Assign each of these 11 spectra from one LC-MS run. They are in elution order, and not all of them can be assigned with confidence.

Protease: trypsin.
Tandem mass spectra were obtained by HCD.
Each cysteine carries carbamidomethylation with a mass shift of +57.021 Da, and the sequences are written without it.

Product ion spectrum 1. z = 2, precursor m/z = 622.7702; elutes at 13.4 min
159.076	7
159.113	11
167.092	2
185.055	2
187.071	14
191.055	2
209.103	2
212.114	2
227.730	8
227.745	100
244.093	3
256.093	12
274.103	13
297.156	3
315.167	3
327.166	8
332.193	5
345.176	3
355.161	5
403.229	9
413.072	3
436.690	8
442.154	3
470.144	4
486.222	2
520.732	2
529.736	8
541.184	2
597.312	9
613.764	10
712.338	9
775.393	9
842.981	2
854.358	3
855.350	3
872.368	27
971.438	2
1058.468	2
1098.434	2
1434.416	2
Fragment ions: {"y(3)+ +GQK": 332.193, "y(4)+ +A": 403.229, "y(6)+ +GH": 597.312, "y(7)+ +D": 712.338, "y(8)+ +C": 872.368, "y(8)++": 436.690, "y(9)+ +V": 971.438, "y(9)++": 486.222, "y(10)+ +S": 1058.468, "y(10)++": 529.736, "b(2)+ +AD": 187.071, "b(3)+ +S": 274.103, "b(11)+": 1098.434, "y(3)-NH3+": 315.167, "y(8)-H2O+": 854.358, "y(8)-NH3+": 855.350, "y(10)-H2O++": 520.732, "b(3)-H2O+": 256.093, "b(4)-H2O+": 355.161, "a(2)+": 159.076, "parent-H2O++": 613.764, "int HA": 209.103, "int CDGH": 470.144}
Interpretation: ADSVCDGHAGQK
Match confidence: confident, 99%
Competing matches: none close
Theoretical neutral mass: 1243.5251 Da | Mass error: +0.6 ppm | Bond coverage: 8 of 11 | Precursor neutral mass: 1243.526 Da

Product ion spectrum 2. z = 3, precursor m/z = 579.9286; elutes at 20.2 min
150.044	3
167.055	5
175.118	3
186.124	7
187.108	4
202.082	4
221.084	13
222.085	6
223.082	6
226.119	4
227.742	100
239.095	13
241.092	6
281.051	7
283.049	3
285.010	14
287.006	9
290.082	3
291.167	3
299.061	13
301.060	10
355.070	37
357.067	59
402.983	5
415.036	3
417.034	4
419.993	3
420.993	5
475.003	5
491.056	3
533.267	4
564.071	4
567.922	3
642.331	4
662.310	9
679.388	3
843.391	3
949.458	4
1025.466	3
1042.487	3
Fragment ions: {"y(3)+ +SGK": 291.167, "y(5)+ +QN": 533.267, "y(6)+ +E": 662.310, "y(9)+ +STV": 949.458, "y(2)-NH3+": 187.108, "a(2)+": 186.124}
Interpretation: NVCEQGTSTVEQNSGK
Match confidence: probable, 90%
Competing matches: none close
Theoretical neutral mass: 1736.7635 Da | Mass error: +0.2 ppm | Bond coverage: 4 of 15 | Precursor neutral mass: 1736.764 Da

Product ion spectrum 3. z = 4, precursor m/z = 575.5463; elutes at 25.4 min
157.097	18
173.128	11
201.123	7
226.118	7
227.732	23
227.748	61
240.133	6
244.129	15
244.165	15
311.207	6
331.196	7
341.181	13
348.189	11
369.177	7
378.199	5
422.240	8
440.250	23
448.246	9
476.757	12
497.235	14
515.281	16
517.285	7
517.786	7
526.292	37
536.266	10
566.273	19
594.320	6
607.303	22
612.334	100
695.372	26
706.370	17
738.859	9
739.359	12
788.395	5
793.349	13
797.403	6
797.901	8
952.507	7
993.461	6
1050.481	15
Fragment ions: {"y(4)+": 378.199, "y(6)+ +SA": 536.266, "y(7)+ +A": 607.303, "y(8)+ +V": 706.370, "b(17)++": 797.403, "b(16)-H2O++": 738.859, "b(16)-NH3++": 739.359, "b(17)-H2O++": 788.395, "b(17)++ isotope": 797.901}
Interpretation: HSSPVGRPSIGSASSSVVASASGSK
Match confidence: possible, 60%
Competing matches: none of these - possible, 40%
Precursor neutral mass: 2298.156 Da

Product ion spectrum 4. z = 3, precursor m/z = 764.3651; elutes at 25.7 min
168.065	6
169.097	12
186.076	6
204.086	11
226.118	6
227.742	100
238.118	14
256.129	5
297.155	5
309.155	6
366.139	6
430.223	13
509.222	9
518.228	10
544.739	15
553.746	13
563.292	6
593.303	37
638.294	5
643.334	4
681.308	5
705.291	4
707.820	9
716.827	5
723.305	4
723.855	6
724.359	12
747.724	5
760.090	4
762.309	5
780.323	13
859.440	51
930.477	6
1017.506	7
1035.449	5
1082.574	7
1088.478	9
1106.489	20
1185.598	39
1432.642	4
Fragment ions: {"y(5)+": 563.292, "y(8)+ +PAQ": 859.440, "y(8)++": 430.223, "y(9)+ +A": 930.477, "y(10)+ +S": 1017.506, "y(12)+ +PA": 1185.598, "y(12)++": 593.303, "b(7)+": 723.305, "b(8)+ +G": 780.323, "b(11)+ +PAS": 1035.449, "b(11)++": 518.228, "b(12)+ +A": 1106.489, "b(12)++": 553.746, "b(15)++ +PAS": 681.308, "b(16)+ +A": 1432.642, "b(16)++": 716.827, "b(7)-H2O+": 705.291, "b(8)-H2O+": 762.309, "b(11)-H2O++": 509.222, "b(12)-H2O+": 1088.478, "b(12)-H2O++": 544.739, "b(16)-H2O++": 707.820, "int PA": 169.097, "int AGP": 226.118, "int PAS-H2O": 238.118, "int PAS": 256.129, "int PAQ": 297.155}
Interpretation: EEHGAQAGPASAPASAPAQGSPFR
Match confidence: probable, 90%
Competing matches: none close
Theoretical neutral mass: 2290.0727 Da | Mass error: +0.3 ppm | Bond coverage: 8 of 23 | Precursor neutral mass: 2290.073 Da

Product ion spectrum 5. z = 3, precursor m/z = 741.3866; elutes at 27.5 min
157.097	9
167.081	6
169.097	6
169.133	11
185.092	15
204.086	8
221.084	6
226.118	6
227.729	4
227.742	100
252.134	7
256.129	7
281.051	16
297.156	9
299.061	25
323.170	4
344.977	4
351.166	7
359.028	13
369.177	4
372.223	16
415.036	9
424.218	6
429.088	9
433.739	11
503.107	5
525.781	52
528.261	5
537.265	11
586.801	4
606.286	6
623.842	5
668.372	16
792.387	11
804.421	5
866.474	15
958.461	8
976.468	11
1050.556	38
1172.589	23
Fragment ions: {"y(3)+ +PQK": 372.223, "y(6)+ +PAQ": 668.372, "y(8)+ +PT": 866.474, "y(8)++": 433.739, "y(10)+ +PS": 1050.556, "y(10)++": 525.781, "y(12)++ +PV": 623.842, "b(4)+": 369.177, "b(6)+ +PA": 537.265, "b(9)+ +SPA": 792.387, "b(11)+ +PS": 976.468, "b(13)+ +PV": 1172.589, "b(4)-H2O+": 351.166, "b(7)-H2O+": 606.286, "b(11)-H2O+": 958.461, "int SP-CO": 157.097, "int SP-H2O": 167.081, "int PA": 169.097, "int SP": 185.092, "int QP": 226.118, "int PAS": 256.129, "int PAQ": 297.156, "int PASPA": 424.218}
Interpretation: EPAAPASPAPSPVPSPTPAQPQK
Match confidence: probable, 90%
Competing matches: none close
Theoretical neutral mass: 2221.1379 Da | Mass error: +0.0 ppm | Bond coverage: 8 of 22 | Precursor neutral mass: 2221.138 Da

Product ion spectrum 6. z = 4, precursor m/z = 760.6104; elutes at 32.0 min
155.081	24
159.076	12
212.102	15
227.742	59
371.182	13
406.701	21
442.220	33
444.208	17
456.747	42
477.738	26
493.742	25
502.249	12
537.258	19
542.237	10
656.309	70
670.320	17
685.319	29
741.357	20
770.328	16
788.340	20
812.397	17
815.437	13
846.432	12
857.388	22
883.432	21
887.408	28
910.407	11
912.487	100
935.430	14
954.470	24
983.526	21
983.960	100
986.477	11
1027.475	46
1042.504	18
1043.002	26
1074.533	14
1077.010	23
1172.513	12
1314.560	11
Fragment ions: {"y(4)+": 502.249, "y(11)+": 1314.560, "y(15)++": 857.388, "y(17)++ +GV": 935.430, "y(18)++ +P": 983.960, "y(18)+++": 656.309, "y(19)++ +S": 1027.475, "y(19)+++": 685.319, "y(20)++ +V": 1077.010, "b(2)+ +AS": 159.076, "b(9)+": 788.340, "b(10)+ +V": 887.408, "b(11)+ +V": 986.477, "b(3)-H2O+": 212.102, "b(9)-H2O+": 770.328, "int PG": 155.081}
Interpretation: ASAEGEATAVVSPGVTQAVVEEHCASPEEK
Match confidence: probable, 90%
Competing matches: none close
Theoretical neutral mass: 3038.4139 Da | Mass error: -0.5 ppm | Bond coverage: 9 of 29 | Precursor neutral mass: 3038.412 Da

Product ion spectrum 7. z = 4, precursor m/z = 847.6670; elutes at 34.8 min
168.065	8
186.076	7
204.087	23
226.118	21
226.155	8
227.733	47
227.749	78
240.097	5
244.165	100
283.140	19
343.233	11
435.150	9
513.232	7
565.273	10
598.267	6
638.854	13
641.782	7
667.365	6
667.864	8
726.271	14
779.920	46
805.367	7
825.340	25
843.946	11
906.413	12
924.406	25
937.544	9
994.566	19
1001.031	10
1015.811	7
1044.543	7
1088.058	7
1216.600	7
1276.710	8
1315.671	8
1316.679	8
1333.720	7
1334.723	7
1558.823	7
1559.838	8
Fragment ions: {"y(2)+ +PK": 244.165, "y(3)+ +V": 343.233, "y(8)+": 937.544, "y(9)+ +G": 994.566, "y(12)+ +PGQ": 1276.710, "y(12)++": 638.854, "y(13)+ +G": 1333.720, "y(13)++": 667.365, "y(15)+ +PQ": 1558.823, "y(15)++": 779.920, "y(16)++ +Q": 843.946, "y(20)++": 1001.031, "y(21)++ +S": 1044.543, "y(22)++ +S": 1088.058, "b(4)+": 435.150, "b(6)+ +YQ": 726.271, "b(7)+ +V": 825.340, "b(8)+ +V": 924.406, "y(2)-H2O+": 226.155, "int QP": 226.118, "int PQG": 283.140, "int PQGPGQ": 565.273, "y(13)++ isotope": 667.864, "y(13)+ isotope": 1334.723, "y(15)+ isotope": 1559.838}
Interpretation: FGDDYQVVTTSSSGSGLQPQGPGQGPQQQLVPK
Match confidence: probable, 90%
Competing matches: none close
Theoretical neutral mass: 3386.6379 Da | Mass error: +0.3 ppm | Bond coverage: 15 of 32 | Precursor neutral mass: 3386.639 Da

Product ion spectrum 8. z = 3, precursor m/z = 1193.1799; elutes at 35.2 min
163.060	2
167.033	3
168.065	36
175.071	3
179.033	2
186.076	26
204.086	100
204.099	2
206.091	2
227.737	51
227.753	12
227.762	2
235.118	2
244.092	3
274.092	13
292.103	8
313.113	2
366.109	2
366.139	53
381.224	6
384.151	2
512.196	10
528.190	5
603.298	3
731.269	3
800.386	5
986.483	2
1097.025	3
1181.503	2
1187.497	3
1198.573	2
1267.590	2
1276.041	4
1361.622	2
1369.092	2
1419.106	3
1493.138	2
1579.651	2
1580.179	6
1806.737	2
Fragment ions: {"y(3)+ +PHK": 381.224, "y(8)+": 800.386, "y(10)+ +SV": 986.483, "y(18)+": 1806.737, "y(28)++": 1419.106, "b(2)+ +SS": 175.071, "b(3)-H2O+": 244.092, "parent-NH3+++": 1187.497}
Interpretation: SSSSASSFTSVVEETEGVDGDDTGMESVSSSGTPHK
Match confidence: possible, 60%
Competing matches: none of these - possible, 40%
Precursor neutral mass: 3576.518 Da

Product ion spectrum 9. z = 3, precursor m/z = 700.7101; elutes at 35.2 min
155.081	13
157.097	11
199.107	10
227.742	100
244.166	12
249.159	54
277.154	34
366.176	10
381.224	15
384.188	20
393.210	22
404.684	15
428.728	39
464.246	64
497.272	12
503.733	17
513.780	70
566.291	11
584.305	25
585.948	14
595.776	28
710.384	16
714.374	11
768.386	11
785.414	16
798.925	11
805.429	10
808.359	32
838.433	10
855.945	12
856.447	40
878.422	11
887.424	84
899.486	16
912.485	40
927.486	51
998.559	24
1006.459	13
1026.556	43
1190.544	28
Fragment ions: {"y(3)+ +PHK": 381.224, "y(14)++": 798.925, "y(15)++ +N": 855.945, "y(16)++ +I": 912.485, "b(2)+ +YI": 277.154, "a(2)+": 249.159}
Interpretation: YIINTADICTVIVDKPHK
Match confidence: possible, 60%
Competing matches: none of these - possible, 40%
Precursor neutral mass: 2099.108 Da

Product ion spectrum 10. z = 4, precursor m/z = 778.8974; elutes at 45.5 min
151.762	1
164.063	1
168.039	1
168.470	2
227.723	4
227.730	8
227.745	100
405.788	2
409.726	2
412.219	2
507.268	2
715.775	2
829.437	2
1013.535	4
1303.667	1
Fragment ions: {"y(9)+": 829.437, "y(11)+ +PS": 1013.535, "y(11)++": 507.268, "b(5)+": 412.219}
Interpretation: GASPVPESSLTADLLSVDAFAAPSPASTASPAK
Match confidence: possible, 60%
Competing matches: none of these - possible, 40%
Precursor neutral mass: 3111.560 Da

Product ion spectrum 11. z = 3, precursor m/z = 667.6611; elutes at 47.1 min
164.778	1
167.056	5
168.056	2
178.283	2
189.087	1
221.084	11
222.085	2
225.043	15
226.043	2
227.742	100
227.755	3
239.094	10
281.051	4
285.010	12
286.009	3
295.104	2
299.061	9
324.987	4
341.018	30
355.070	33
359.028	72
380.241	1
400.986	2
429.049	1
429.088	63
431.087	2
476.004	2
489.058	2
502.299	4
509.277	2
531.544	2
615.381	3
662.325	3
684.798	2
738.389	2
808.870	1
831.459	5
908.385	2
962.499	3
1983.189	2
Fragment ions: {"y(5)+": 502.299, "y(6)+ +L": 615.381, "y(8)+ +SE": 831.459, "y(9)+ +M": 962.499, "b(8)-H2O+": 908.385}
Interpretation: FSLSCTETLMSELGNIAK
Match confidence: possible, 60%
Competing matches: none of these - possible, 40%
Precursor neutral mass: 1999.961 Da